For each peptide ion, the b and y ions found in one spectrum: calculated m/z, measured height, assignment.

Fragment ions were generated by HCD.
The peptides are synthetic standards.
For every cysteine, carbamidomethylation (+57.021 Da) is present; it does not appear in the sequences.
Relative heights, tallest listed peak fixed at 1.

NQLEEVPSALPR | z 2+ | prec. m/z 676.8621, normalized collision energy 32
-----
175.1190 | 0.03 y1
243.1088 | 0.67 b2
272.1717 | 0.14 y2
356.1928 | 0.24 b3
385.2558 | 0.04 y3
456.2929 | 0.02 y4
485.2354 | 0.06 b4
543.3250 | 0.02 y5
614.2780 | 0.08 b5
640.3777 | 1.00 y6
713.3464 | 0.02 b6
739.4461 | 0.26 y7
868.4887 | 0.33 y8
997.5313 | 0.54 y9
1110.6154 | 0.50 y10
-----

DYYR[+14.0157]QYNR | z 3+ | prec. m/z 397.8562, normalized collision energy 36
-----
175.1190 | 0.38 y1
279.0975 | 0.04 b2
289.1619 | 0.21 y2
290.6455 | 0.02 y4++
375.7039 | 0.26 y5++
452.2252 | 0.22 y3
457.2356 | 1.00 y6++
538.7672 | 0.10 y7++
580.2838 | 0.39 y4
740.3362 | 0.09 b5
-----

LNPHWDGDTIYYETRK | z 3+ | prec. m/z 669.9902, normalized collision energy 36
-----
147.1128 | 0.09 y1
228.1343 | 0.18 b2
325.1870 | 0.16 b3
348.6874 | 0.09 y5++
404.2616 | 0.37 y3
430.2191 | 0.14 y6++
462.2459 | 0.13 b4
533.3042 | 0.39 y4
696.3675 | 0.87 y5
820.3737 | 0.09 b7
842.3917 | 0.13 y13++
859.4308 | 1.00 y6
935.4006 | 0.15 b8
972.5149 | 0.13 y7
1036.4482 | 0.16 b9
1360.6379 | 0.04 y11
1546.7173 | 0.04 y12
-----

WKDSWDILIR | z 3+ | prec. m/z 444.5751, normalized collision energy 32
-----
158.0944 | 0.03 b2++
175.1190 | 0.29 y1
201.1472 | 0.03 y3++
257.6892 | 0.02 y4++
288.2030 | 0.42 y2
315.1815 | 0.04 b2
401.2871 | 1.00 y3
409.6770 | 0.02 b6++
430.2085 | 0.04 b3
514.3712 | 0.46 y4
517.2405 | 0.05 b4
573.3193 | 0.02 y9++
629.3981 | 0.34 y5
703.3198 | 0.02 b5
815.4774 | 0.01 y6
818.3468 | 0.13 b6
902.5094 | 0.02 y7
931.4308 | 0.01 b7
1017.5364 | 0.02 y8
-----

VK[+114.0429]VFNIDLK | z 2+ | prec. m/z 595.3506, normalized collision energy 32
-----
147.1128 | 0.26 y1
260.1969 | 0.54 y2
342.2136 | 0.32 b2
375.2238 | 0.20 y3
441.2820 | 0.15 b3
488.3079 | 0.09 y4
545.8164 | 0.23 y8++
588.3504 | 0.04 b4
602.3508 | 0.17 y5
702.3933 | 0.10 b5
749.4192 | 0.55 y6
815.4774 | 0.05 b6
848.4876 | 1.00 y7
930.5043 | 0.08 b7
1043.5884 | 0.02 b8
1090.6255 | 0.09 y8
-----

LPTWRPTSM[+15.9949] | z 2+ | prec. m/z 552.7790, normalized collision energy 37
-----
166.0532 | 0.29 y1
211.1441 | 0.14 b2
253.0853 | 0.15 y2
312.1918 | 0.03 b3
451.1857 | 0.18 y4
496.2369 | 0.26 y8++
607.2868 | 0.18 y5
654.3722 | 0.04 b5
793.3661 | 0.66 y6
894.4138 | 1.00 y7
991.4666 | 0.22 y8
-----

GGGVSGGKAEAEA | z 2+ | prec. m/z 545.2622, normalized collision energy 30
-----
115.0502 | 0.02 b2
172.0717 | 0.17 b3
271.1401 | 0.30 b4
290.1347 | 0.02 y3
358.1721 | 0.12 b5
400.6985 | 0.02 b10++
415.1936 | 0.03 b6
459.7300 | 0.02 y10++
472.2150 | 0.02 b7
500.7383 | 0.04 b12++
600.3100 | 0.03 b8
618.3093 | 0.03 y6
675.3308 | 0.11 y7
732.3522 | 0.33 y8
800.3897 | 0.13 b10
819.3843 | 1.00 y9
871.4268 | 0.02 b11
1000.4694 | 0.04 b12
-----

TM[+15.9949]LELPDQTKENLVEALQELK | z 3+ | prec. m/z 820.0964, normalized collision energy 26
-----
147.1128 | 0.03 y1
249.0903 | 0.48 b2
260.1969 | 0.04 y2
362.1744 | 0.20 b3
389.2395 | 0.02 y3
491.2170 | 0.28 b4
517.2980 | 0.04 y4
587.2946 | 0.02 b10++
604.3011 | 0.22 b5
630.3821 | 0.03 y5
651.8159 | 0.01 b11++
701.4192 | 0.08 y6
707.4010 | 0.03 y12++
708.8374 | 0.03 b12++
757.9249 | 0.03 y13++
765.3795 | 0.08 b13++
814.9136 | 0.02 b14++
821.9542 | 0.04 y14++
830.4618 | 0.22 y7
879.4677 | 0.05 y15++
914.9535 | 0.01 b16++
927.9940 | 1.00 y16++
929.5302 | 0.28 y8
984.5360 | 0.34 y17++
1042.6143 | 0.03 y9
1049.0574 | 0.25 y18++
1105.5994 | 0.54 y19++
1156.6572 | 0.03 y10
1285.6998 | 0.04 y11
-----

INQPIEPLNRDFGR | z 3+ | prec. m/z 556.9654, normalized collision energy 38
-----
175.1190 | 0.11 y1
228.1343 | 0.21 b2
232.1404 | 0.03 y2
356.1928 | 0.05 b3
379.2088 | 0.48 y3
382.6935 | 0.02 y6++
439.2356 | 0.01 y7++
487.7620 | 0.68 y8++
494.2358 | 0.05 y4
552.2833 | 0.18 y9++
608.8253 | 0.21 y10++
657.3517 | 1.00 y11++
721.3810 | 0.05 y12++
747.8886 | 0.01 b13++
778.4024 | 0.08 y13++
974.5167 | 0.03 y8
-----

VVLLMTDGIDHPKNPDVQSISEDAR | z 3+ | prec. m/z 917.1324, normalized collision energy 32
-----
175.1190 | 0.09 y1
199.1441 | 1.00 b2
246.1561 | 0.62 y2
312.2282 | 0.75 b3
361.1830 | 0.06 y3
425.3122 | 0.15 b4
490.2256 | 0.03 y4
556.3527 | 0.02 b5
577.2576 | 0.14 y5
608.7938 | 0.04 y11++
665.8153 | 0.02 y12++
690.3417 | 0.07 y6
729.8628 | 0.03 y13++
777.3737 | 0.18 y7
778.3892 | 0.19 y14++
846.9186 | 0.20 y15++
873.4482 | 0.02 b16++
904.4321 | 0.05 y16++
905.4323 | 0.21 y8
960.9741 | 0.03 y17++
989.4849 | 0.26 y18++
1004.5007 | 0.23 y9
1046.9983 | 0.13 y19++
1097.5222 | 0.39 y20++
1119.5277 | 0.03 y10
1130.5857 | 0.02 b21++
1163.0425 | 0.45 y21++
1194.6188 | 0.03 b11
1216.5804 | 0.34 y11
1219.5845 | 0.25 y22++
1276.1265 | 0.22 y23++
1325.6606 | 0.01 y24++
1330.6233 | 0.14 y12
1458.7183 | 0.04 y13
1555.7711 | 0.25 y14
1692.8300 | 0.02 y15
1807.8569 | 0.01 y16
-----

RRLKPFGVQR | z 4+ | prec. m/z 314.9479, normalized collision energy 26
-----
157.1084 | 0.03 b2++
175.1190 | 0.16 y1
201.6266 | 0.05 y3++
217.8186 | 0.02 b5+++
266.8414 | 0.04 b6+++
277.6979 | 0.25 b4++
303.1775 | 1.00 y2
399.7585 | 0.11 b6++
402.2459 | 0.25 y3
426.2935 | 0.02 b3
428.2692 | 0.89 b7++
459.2674 | 0.58 y4
477.8034 | 0.06 b8++
606.3358 | 0.06 y5
-----

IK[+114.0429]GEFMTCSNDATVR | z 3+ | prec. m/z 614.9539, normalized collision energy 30
-----
175.1190 | 0.23 y1
274.1874 | 0.05 y2
356.2292 | 0.10 b2
375.2350 | 0.16 y3
410.7047 | 0.05 b6++
446.2722 | 0.38 y4
461.2286 | 0.10 b7++
461.7060 | 0.14 y8++
512.2299 | 0.10 y9++
561.2991 | 0.35 y5
675.3420 | 0.45 y6
689.3617 | 0.63 b5
762.3741 | 1.00 y7
820.4022 | 0.48 b6
921.4499 | 0.19 b7
922.4047 | 0.65 y8
1023.4524 | 0.39 y9
-----

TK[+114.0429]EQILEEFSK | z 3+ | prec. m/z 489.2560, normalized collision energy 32
-----
147.1128 | 0.12 y1
234.1448 | 0.32 y2
237.1214 | 0.02 b3++
301.1506 | 0.06 b4++
344.1928 | 0.18 b2
357.6927 | 0.02 b5++
376.6949 | 0.05 y6++
381.2133 | 0.35 y3
473.2354 | 0.14 b3
510.2558 | 0.33 y4
601.2940 | 0.60 b4
639.2985 | 1.00 y5
714.3781 | 0.47 b5
752.3825 | 0.80 y6
827.4622 | 0.02 b6
865.4666 | 0.09 y7
-----